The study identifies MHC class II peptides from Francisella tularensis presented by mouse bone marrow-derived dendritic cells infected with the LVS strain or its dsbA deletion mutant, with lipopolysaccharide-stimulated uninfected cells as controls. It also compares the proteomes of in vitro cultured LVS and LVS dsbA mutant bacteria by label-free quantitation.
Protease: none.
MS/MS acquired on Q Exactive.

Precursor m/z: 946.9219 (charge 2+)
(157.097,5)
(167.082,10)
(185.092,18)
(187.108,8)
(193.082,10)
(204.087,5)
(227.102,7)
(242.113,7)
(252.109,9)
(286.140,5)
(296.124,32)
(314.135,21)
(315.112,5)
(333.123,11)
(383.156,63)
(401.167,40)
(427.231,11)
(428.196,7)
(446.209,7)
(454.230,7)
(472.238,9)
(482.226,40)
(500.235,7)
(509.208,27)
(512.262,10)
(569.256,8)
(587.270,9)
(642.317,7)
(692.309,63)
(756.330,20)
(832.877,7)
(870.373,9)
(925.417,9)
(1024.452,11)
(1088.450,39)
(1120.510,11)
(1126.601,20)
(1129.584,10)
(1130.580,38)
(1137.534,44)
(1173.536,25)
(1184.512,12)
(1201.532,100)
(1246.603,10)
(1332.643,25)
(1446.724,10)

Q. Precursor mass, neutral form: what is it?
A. A neutral mass of 1891.829 Da follows from (m/z − 1.00728) × 2.

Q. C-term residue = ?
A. The residue is serine (S).

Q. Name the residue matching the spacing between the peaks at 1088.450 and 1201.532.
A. The step is 113.082; leucine or isoleucine (L/I) has residue mass 113.084 and matches it.

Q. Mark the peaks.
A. 193.08: y2+ +SS; 692.31: y7+; 252.11: b2+ +HN; 512.26: b4+ +LF; 756.33: b6+ +ED; 870.37: b7+ +N; 509.21: b8++ +M(ox); 1088.45: b9+ +A; 1201.53: b10+ +L; 1024.45: b9-CH4SO+; 1137.53: b10-CH4SO+; 1184.51: b10-NH3+; 1173.54: a10+; 296.12: int. PSE-H2O; 314.14: int. PSE; 333.12: int. NM(ox)A; 401.17: int. PSES; 446.21: int. NM(ox)AL; 500.24: int. PSESV; 587.27: int. PSESVS

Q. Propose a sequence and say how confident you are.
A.
#1 HNLFEDNM(ox)ALPSESVSS (prob. 0.99)